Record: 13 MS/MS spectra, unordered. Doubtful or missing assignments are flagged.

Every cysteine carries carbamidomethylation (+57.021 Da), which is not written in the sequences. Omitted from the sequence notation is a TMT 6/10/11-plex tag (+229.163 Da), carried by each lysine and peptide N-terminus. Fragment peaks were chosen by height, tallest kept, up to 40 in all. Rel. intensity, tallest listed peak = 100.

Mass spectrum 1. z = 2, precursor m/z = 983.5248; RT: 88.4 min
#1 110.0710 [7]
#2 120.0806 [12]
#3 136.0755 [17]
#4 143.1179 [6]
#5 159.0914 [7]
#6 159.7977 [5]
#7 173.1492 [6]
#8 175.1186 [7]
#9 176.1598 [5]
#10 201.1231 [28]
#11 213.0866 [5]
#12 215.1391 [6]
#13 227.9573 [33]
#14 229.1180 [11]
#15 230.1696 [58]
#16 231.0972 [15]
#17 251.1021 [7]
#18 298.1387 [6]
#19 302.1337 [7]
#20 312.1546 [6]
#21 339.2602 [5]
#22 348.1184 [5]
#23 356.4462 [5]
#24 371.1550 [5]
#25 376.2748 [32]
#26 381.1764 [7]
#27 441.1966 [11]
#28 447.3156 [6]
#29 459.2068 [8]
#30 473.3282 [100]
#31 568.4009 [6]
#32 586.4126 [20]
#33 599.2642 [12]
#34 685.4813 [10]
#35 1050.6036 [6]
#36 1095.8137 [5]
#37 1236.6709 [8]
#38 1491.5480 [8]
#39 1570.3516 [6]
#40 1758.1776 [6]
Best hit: no reliable match

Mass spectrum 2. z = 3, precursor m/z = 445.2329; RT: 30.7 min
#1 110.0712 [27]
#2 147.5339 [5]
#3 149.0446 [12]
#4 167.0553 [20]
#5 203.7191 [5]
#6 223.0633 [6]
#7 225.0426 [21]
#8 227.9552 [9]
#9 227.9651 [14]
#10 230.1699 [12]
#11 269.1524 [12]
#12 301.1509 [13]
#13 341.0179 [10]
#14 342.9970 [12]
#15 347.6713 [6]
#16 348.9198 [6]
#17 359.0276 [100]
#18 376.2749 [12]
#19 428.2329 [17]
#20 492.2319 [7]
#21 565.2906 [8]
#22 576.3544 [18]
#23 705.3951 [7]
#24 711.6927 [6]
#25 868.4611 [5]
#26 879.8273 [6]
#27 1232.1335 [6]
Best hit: M(+15.99)DHEAEK (moderate)
Fragment ions:
* 110.0712 = imm. H
* 576.3544 = y3
* 428.2329 = b2-CH4SO
* 230.1699 = cleaved tag
* 376.2749 = y1
* 565.2906 = b3-CH4SO
* 705.3951 = y4
* 492.2319 = b2

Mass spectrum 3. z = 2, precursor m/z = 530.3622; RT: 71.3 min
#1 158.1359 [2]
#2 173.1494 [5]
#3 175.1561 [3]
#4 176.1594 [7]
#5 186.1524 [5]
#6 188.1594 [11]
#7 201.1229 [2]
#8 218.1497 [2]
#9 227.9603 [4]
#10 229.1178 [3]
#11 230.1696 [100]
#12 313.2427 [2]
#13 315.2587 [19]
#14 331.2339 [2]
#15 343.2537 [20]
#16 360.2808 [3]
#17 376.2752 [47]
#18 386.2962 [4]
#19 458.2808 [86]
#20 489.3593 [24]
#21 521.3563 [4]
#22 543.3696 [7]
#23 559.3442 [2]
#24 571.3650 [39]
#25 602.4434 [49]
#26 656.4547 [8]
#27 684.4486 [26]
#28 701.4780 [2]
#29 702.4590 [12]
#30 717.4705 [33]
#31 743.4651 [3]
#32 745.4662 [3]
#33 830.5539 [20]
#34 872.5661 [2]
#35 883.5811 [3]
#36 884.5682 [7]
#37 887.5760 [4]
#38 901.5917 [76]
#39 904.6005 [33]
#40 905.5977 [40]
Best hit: no peptide assigned

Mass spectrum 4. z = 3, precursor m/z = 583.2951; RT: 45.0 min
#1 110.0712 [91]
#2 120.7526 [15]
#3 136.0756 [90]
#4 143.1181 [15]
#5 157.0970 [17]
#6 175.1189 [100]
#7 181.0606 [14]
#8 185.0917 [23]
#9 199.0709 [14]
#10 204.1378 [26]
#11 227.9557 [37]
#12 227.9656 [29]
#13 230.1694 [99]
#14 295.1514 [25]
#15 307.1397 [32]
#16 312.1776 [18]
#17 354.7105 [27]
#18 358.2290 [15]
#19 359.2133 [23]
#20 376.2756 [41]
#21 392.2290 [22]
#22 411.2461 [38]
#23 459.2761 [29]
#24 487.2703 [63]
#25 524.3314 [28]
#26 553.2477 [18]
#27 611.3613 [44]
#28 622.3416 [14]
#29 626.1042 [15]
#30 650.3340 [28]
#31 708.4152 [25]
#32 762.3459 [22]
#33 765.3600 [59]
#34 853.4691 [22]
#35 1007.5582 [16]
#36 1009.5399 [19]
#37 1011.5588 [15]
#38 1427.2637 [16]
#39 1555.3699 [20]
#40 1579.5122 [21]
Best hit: unidentified

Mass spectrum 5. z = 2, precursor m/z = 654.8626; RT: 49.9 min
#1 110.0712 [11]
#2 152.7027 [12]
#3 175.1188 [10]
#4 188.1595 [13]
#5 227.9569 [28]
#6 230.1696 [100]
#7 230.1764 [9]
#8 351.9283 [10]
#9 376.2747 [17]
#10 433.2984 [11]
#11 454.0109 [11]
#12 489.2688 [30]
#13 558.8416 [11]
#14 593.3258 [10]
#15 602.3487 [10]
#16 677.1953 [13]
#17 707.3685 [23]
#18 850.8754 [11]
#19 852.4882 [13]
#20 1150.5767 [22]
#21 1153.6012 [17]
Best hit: MQLNCGK (high)
Fragment ions:
* 230.1696 = cleaved tag
* 489.2688 = b2
* 707.3685 = y4
* 376.2747 = y1
* 433.2984 = y2
* 602.3487 = b3
* 593.3258 = y3

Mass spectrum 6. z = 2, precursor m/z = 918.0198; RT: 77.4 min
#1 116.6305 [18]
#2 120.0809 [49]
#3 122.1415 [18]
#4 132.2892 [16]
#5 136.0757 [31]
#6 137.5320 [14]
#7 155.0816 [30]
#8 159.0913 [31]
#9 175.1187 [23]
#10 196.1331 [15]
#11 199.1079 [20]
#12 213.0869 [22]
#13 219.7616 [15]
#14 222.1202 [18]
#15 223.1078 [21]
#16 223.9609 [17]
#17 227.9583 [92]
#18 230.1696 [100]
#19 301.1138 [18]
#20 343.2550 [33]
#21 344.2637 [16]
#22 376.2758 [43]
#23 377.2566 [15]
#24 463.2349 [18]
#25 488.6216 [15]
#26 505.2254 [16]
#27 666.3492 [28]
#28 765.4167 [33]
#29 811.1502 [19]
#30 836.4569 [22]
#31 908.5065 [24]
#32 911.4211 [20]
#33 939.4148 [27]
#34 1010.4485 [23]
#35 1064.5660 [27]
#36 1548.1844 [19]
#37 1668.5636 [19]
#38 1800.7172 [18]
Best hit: not identified

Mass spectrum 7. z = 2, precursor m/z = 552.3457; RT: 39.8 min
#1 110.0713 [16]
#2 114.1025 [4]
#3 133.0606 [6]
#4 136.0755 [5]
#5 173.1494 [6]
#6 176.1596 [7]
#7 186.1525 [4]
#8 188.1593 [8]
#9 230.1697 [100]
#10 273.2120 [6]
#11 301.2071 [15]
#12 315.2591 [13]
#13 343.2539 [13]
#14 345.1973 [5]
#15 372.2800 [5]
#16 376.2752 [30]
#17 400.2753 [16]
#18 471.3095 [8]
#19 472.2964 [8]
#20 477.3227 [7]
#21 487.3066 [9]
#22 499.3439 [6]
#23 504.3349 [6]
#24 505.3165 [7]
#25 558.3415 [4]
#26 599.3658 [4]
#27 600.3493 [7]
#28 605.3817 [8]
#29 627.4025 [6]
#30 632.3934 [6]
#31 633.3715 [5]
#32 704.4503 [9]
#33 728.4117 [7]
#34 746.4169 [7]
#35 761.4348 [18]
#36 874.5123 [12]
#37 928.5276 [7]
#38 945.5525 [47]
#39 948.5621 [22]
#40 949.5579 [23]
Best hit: AVAGEAK (low) or LAGGAEK (very low)
Fragment ions, taking the likeliest candidate:
* 230.1697 = cleaved tag
* 376.2752 = y1
* 400.2753 = b2
* 301.2071 = b1
* 471.3095 = b3
* 728.4117 = b6
* 273.2120 = a1
* 372.2800 = a2
* 633.3715 = y4
* 558.3415 = y3-H2O

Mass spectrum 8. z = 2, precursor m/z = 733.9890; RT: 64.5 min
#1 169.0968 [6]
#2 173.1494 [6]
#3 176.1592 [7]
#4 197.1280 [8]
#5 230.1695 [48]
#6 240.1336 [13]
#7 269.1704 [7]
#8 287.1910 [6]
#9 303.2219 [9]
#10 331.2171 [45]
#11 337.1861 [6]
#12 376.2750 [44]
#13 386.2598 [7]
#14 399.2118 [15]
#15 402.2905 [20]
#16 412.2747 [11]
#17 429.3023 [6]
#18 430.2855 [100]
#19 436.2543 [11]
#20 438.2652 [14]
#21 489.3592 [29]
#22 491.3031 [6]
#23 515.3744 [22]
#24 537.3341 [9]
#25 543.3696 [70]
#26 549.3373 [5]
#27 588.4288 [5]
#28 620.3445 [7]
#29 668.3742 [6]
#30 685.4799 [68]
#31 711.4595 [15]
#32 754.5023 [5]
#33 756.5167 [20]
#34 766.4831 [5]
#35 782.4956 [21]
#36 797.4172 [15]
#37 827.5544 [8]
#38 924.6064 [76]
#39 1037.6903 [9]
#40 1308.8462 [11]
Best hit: TVIPAAPVLK (low) or TVIPAAPVIK (low)
Fragment ions, taking the likeliest candidate:
* 430.2855 = b2
* 924.6064 = y7
* 543.3696 = b3
* 685.4799 = y4
* 230.1695 = cleaved tag
* 331.2171 = b1
* 376.2750 = y1
* 489.3592 = y2
* 515.3744 = a3
* 782.4956 = b6
* 756.5167 = y5
* 402.2905 = a2
* 711.4595 = b5
* 240.1336 = internal-PAA
* 412.2747 = b2-H2O
* 436.2543 = internal-PAAPV
* 1037.6903 = y8
* 303.2219 = a1
* 827.5544 = y6
* 197.1280 = internal-PV
* 169.0968 = internal-PA
* 337.1861 = internal-PAAP
* 754.5023 = a6
* 588.4288 = y3
* 549.3373 = internal-PAAPVL

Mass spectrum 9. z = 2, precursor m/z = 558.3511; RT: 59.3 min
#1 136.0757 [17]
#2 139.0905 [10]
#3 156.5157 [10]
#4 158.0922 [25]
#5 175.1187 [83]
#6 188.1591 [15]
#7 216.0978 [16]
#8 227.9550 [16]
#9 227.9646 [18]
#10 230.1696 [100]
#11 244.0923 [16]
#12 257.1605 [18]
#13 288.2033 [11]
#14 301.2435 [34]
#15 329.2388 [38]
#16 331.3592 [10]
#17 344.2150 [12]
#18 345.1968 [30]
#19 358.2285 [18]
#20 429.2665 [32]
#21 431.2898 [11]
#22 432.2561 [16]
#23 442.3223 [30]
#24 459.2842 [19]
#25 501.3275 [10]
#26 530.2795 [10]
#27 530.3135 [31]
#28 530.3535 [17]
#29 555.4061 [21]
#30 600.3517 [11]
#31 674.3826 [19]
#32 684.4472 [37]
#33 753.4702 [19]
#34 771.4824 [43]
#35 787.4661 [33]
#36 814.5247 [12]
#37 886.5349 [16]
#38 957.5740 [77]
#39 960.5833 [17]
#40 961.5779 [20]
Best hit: VLLESAVR (high)
Fragment ions:
* 230.1696 = cleaved tag
* 175.1187 = y1
* 771.4824 = b5
* 329.2388 = b1
* 684.4472 = b4
* 301.2435 = a1
* 787.4661 = y7
* 442.3223 = b2
* 158.0922 = y1-NH3
* 555.4061 = b3
* 753.4702 = b5-H2O
* 674.3826 = y6
* 257.1605 = y2-NH3
* 432.2561 = y4

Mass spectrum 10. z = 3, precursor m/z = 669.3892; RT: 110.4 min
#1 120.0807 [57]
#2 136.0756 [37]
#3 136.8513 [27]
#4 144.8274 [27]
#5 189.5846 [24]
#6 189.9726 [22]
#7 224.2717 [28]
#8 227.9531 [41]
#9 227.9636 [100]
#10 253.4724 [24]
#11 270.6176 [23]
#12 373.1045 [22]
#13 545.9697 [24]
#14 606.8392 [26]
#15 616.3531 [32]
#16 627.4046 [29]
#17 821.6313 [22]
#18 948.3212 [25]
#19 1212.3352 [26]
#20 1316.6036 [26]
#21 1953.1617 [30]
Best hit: not identified

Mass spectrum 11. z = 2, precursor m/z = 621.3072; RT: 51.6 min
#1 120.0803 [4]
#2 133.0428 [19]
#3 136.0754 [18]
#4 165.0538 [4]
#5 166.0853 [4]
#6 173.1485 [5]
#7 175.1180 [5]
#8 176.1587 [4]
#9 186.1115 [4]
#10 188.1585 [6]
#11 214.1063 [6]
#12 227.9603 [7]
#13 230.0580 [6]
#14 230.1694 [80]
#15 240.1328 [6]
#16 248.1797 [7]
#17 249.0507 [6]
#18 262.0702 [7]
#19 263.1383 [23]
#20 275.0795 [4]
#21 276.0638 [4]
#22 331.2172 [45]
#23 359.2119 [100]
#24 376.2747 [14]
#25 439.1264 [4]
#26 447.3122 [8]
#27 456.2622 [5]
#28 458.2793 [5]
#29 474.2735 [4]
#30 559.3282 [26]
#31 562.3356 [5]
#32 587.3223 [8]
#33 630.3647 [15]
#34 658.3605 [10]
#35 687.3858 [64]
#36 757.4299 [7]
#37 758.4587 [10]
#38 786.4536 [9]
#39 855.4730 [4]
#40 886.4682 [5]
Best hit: no peptide assigned

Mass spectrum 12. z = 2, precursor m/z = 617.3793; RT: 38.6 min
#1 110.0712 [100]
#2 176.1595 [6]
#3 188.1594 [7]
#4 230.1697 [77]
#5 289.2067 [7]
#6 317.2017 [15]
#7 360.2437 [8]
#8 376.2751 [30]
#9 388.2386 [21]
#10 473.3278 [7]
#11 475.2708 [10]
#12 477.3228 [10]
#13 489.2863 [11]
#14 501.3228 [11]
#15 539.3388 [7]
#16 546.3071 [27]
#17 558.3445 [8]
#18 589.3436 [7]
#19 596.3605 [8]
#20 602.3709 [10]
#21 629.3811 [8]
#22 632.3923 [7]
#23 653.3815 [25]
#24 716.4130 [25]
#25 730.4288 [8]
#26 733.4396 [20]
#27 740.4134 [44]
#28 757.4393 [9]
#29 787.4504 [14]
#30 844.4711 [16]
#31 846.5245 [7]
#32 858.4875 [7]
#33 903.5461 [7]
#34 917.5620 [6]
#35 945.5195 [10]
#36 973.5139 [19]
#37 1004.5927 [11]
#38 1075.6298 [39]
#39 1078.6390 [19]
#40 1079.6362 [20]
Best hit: SAIGAQTK (high)
Fragment ions:
* 230.1697 = cleaved tag
* 740.4134 = b6-NH3
* 376.2751 = y1
* 716.4130 = y5-NH3
* 388.2386 = b2
* 733.4396 = y5
* 317.2017 = b1
* 501.3228 = b3
* 477.3228 = y2
* 757.4393 = b6
* 629.3811 = b5
* 558.3445 = b4
* 360.2437 = a2
* 846.5245 = y6
* 858.4875 = b7
* 473.3278 = a3
* 289.2067 = a1
* 917.5620 = y7

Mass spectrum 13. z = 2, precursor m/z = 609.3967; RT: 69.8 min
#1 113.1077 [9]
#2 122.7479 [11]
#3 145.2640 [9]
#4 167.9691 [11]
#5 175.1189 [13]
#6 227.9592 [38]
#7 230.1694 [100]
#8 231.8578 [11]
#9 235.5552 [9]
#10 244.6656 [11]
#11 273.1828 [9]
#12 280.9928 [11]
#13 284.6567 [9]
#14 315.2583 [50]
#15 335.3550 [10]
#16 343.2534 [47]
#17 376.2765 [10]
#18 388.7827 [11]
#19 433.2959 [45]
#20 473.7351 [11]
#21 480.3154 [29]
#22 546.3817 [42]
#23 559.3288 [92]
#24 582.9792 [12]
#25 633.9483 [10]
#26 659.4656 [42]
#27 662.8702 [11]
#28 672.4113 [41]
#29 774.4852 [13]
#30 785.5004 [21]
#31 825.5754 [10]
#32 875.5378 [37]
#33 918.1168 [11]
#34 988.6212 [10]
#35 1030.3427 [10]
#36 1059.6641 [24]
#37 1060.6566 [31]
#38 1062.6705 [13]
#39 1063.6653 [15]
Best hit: ITDIIGK (high) or ISELLGK (very low)
Fragment ions, taking the likeliest candidate:
* 230.1694 = cleaved tag
* 559.3288 = b3
* 315.2583 = a1
* 343.2534 = b1
* 433.2959 = y2
* 546.3817 = y3
* 659.4656 = y4
* 672.4113 = b4
* 875.5378 = y6
* 785.5004 = b5
* 774.4852 = y5
* 376.2765 = y1

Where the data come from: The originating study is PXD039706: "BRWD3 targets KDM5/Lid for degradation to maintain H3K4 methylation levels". The sample originates from Drosophila melanogaster. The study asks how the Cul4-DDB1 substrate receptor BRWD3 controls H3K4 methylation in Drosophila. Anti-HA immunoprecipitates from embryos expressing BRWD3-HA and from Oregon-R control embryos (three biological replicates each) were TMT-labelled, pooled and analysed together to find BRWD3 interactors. Digestion enzyme: trypsin. Fragmentation: HCD; instrument: Orbitrap Fusion.